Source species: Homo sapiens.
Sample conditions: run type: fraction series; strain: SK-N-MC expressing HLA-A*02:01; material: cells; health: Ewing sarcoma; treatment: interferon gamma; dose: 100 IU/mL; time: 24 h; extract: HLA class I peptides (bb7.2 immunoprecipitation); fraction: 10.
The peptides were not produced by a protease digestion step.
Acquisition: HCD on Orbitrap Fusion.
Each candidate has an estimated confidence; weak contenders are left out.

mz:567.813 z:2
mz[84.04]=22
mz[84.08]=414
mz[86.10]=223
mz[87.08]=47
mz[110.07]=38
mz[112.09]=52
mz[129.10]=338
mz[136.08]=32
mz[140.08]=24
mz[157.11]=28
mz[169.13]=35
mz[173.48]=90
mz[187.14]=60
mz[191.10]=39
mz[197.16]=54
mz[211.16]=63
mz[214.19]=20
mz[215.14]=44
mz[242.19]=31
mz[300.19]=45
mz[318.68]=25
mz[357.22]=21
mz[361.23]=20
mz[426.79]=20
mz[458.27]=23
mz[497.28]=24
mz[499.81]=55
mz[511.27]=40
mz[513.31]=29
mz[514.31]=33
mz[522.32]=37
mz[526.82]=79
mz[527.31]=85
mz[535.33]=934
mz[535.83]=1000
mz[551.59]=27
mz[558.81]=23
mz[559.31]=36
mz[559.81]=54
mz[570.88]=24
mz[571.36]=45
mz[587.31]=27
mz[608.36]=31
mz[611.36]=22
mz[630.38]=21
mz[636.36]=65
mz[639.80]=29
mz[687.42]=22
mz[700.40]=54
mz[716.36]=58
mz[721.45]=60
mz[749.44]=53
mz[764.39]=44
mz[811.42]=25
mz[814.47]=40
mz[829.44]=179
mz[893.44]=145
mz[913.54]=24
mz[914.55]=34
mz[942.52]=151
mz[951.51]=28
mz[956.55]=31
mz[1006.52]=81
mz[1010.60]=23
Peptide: KLEEM(+15.99)VTRL - 0.90
Modifications: oxidation on M5
Backbone bonds with an ion: 3 of 8
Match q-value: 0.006
Source protein: Tumor susceptibility gene 101 protein (TSG101, Q99816)
Protein's organism: Homo sapiens
Matched peaks:
immonium E-H2O	84.04
immonium K-NH3	84.08
immonium L/I	86.10
immonium R-NH3	112.09
a2	214.19
b2	242.19
precursor-H2O^2+	558.81
precursor-NH3^2+	559.31
y5-CH4SO	571.36
y6-CH4SO	700.40
y6	764.39
y7-CH4SO	829.44
y7	893.44
y8-CH4SO	942.52
y8	1006.52